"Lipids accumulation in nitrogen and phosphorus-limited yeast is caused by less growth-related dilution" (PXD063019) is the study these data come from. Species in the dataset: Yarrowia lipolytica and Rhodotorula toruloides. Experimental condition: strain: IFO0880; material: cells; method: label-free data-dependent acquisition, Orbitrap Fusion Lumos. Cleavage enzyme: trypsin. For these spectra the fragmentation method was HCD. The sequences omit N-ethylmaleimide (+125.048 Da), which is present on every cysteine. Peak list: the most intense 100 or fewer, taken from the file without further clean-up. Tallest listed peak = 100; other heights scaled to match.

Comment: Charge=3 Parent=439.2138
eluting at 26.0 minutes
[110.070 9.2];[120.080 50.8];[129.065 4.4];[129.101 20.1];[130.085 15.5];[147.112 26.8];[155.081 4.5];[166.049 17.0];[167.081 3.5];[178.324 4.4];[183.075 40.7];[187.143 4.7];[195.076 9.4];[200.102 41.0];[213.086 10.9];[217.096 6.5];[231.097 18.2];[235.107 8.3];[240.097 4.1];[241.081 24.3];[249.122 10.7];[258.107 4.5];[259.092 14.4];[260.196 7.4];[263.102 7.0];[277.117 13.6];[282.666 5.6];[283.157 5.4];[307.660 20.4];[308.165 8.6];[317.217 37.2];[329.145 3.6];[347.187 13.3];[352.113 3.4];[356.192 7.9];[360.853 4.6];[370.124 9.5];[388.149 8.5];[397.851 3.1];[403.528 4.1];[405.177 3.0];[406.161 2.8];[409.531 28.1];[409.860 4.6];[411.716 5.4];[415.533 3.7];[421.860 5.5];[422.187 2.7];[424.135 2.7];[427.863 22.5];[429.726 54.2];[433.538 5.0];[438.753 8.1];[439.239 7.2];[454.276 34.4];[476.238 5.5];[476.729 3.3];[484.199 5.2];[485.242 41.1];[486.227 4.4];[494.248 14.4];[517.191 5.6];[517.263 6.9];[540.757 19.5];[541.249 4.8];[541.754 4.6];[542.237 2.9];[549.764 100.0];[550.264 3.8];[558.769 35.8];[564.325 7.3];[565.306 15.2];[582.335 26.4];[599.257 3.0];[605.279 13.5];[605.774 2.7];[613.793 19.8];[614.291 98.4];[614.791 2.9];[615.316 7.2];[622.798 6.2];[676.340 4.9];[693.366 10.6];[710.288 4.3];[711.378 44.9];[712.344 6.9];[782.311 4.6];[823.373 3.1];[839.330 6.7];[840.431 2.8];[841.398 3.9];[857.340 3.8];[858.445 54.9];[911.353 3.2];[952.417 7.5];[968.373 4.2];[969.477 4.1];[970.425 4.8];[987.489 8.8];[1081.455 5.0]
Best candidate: AQEEFEQHGLK - 99%
Labelled peaks:
| m/z | ion |
|---|---|
| 147.112 | y1 +K |
| 260.196 | y2 +L |
| 317.217 | y3 +G |
| 454.276 | y4 +H |
| 582.335 | y5 +Q |
| 711.378 | y6 +E |
| 356.192 | y6^2+ |
| 858.445 | y7 +F |
| 429.726 | y7^2+ |
| 987.489 | y8 +E |
| 494.248 | y8^2+ |
| 558.769 | y9^2+ +E |
| 622.798 | y10^2+ +Q |
| 415.533 | y10^3+ |
| 200.102 | b2 +AQ |
| 329.145 | b3 +E |
| 129.101 | y1-H2O |
| 130.085 | y1-NH3 |
| 565.306 | y5-NH3 |
| 283.157 | y5-NH3^2+ |
| 693.366 | y6-H2O |
| 347.187 | y6-H2O^2+ |
| 840.431 | y7-H2O |
| 969.477 | y8-H2O |
| 485.242 | y8-H2O^2+ |
| 549.764 | y9-H2O^2+ |
| 613.793 | y10-H2O^2+ |
| 183.075 | b2-NH3 |
| 433.538 | precursor-NH3^3+ |
| 231.097 | internal EE-CO |
| 240.097 | internal QE-H2O |
| 241.081 | internal EE-H2O |
| 249.122 | internal EF-CO |
| 258.107 | internal QE |
| 259.092 | internal EE |
| 277.117 | internal EF |
| 388.149 | internal EEF-H2O |
| 405.177 | internal FEQ |
| 406.161 | internal EEF |
| 542.237 | internal FEQH |
| 110.070 | immonium H |
| 120.080 | immonium F |
| 550.264 | y9-H2O^2+ iso1 |